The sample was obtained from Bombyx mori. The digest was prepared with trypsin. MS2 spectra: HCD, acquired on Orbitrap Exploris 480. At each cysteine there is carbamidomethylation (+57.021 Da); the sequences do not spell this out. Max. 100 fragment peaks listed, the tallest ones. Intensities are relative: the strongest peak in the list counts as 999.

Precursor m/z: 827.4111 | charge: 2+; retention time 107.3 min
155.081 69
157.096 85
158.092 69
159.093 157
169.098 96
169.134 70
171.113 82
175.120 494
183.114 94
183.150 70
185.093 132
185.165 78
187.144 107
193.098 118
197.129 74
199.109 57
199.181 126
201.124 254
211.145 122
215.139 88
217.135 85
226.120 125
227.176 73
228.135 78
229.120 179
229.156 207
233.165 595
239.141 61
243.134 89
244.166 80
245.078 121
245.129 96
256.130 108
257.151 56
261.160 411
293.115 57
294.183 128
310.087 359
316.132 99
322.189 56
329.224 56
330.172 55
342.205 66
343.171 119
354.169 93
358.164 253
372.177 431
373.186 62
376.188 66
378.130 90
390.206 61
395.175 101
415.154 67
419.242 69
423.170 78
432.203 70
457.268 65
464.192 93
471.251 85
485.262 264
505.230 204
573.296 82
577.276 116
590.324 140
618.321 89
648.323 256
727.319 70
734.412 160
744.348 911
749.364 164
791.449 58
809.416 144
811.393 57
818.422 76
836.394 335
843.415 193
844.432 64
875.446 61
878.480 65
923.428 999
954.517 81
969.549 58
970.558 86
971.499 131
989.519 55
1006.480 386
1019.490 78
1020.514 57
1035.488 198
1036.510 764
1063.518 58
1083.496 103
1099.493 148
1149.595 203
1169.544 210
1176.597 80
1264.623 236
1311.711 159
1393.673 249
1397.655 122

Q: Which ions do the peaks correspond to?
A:
175.120  y1
464.192  y3
577.276  y4
749.364  y6
836.394  y7
923.428  y8
1036.510  y9
1149.595  y10
1264.623  y11
1393.673  y12
261.160  b2
390.206  b3
505.230  b4
618.321  b5
158.092  y1-NH3
1019.490  y9-NH3
233.165  a2
590.324  a5
342.205  DLL internal
358.164  LED internal

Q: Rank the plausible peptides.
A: FLEDLLSSTALCER (0.99)

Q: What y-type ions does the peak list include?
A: y1, y3, y4, y6, y7, y8, y9, y10, y11 and y12.

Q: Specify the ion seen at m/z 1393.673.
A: Assignment for m/z 1393.673: y12, i.e. the last 12 residues (EDLLSSTALCER), charge 1+.

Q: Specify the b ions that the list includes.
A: b2, b3, b4 and b5.